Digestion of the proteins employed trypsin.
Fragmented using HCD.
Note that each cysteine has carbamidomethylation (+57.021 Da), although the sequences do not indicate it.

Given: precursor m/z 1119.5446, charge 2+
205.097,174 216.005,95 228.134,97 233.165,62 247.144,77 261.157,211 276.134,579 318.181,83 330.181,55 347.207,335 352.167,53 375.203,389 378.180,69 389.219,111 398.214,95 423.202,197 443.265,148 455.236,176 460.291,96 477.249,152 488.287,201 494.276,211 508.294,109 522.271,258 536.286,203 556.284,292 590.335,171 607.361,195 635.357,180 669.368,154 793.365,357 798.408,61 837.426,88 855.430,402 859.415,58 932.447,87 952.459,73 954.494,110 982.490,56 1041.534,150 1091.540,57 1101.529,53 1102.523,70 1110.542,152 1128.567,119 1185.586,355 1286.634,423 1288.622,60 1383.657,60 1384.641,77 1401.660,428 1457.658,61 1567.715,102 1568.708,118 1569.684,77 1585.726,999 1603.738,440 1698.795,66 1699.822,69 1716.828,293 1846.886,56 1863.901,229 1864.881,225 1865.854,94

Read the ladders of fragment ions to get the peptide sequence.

The 2+ precursor ion, m/z 1119.5446, has neutral mass 2237.075 Da.

The y ions, taken from the C-terminus, build up from water plus a proton (19.018):
y2 261.157: +242.139 = a mass that would fit E + L/I, or K + N
y3 398.214: +137.057 = H
y4 455.236: +57.022 = G
y5 556.284: +101.048 = T
y6 669.368: +113.084 = L/I
y7 798.408: +129.040 = E
y8 855.430: +57.022 = G
y9 954.494: +99.064 = V
y10 1041.534: +87.040 = S
y11 1128.567: +87.033 = S
y12 1185.586: +57.019 = G
y13 1286.634: +101.048 = T
y14 1401.660: +115.026 = D
y ion 1603.738: +202.078 = a mass that would fit A + M, or D + S, or T + T
y ion 1716.828: +113.090 = L/I
y ion 1863.901: +147.073 = F
How far from the last y ion to MH+? 374.18 = unidentified residues

b ladder (N-terminus first), start = proton (1.007):
b2 205.097: +204.090 = a mass that would fit F + G
b3 276.134: +71.037 = A
b4 375.203: +99.069 = V
b5 522.271: +147.068 = F
b6 635.357: +113.086 = L/I
b ion 837.426: +202.069 = a mass that would fit A + M, or D + S
b ion 952.459: +115.033 = D
b ion 1383.657: +431.198 = unidentified residues

Together the steps give <gap 204.090>AVFL<gap 202.069>DTGSSVGELTGH<gap 242.139>, with each open stretch written as its mass. I and L are not distinguished.

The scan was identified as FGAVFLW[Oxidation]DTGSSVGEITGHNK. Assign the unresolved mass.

The gap of 204.090 is FG, calculated 204.090.
The gap of 202.069 is W[Oxidation], calculated 202.074.
The gap of 242.139 is NK, calculated 242.138.
Its calculated mass is 2237.075 Da, and the precursor gives 2237.075.

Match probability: 0.90
Fragment assignments: y(15)-H2O+ (1585.73), b(3)+ (276.13), y(15)+ (1603.74), y(14)+ (1401.66), y(13)+ (1286.63), y(8)+ (855.43), b(4)+ (375.20), y(15)-H2O++ (793.37), y(12)+ (1185.59), a(4)+ (347.21), y(16)+ (1716.83), y(5)+ (556.28), b(5)+ (522.27), y(17)+ (1863.90), a(5)+ (494.28), y(2)+ (261.16), a(6)+ (607.36), b(6)+ (635.36), y(4)+ (455.24), b(2)+ (205.10), y(6)+ (669.37), y(10)+ (1041.53), y(11)+ (1128.57), y(9)+ (954.49), internal-GAV (228.13), y(3)+ (398.21), b(7)+ (837.43), y(17)++ (932.45), internal-AVF (318.18), internal-VF (247.14), y(14)-NH3+ (1384.64), b(8)+ (952.46), y(16)-H2O+ (1698.80), y(7)+ (798.41), b(13)+ (1383.66)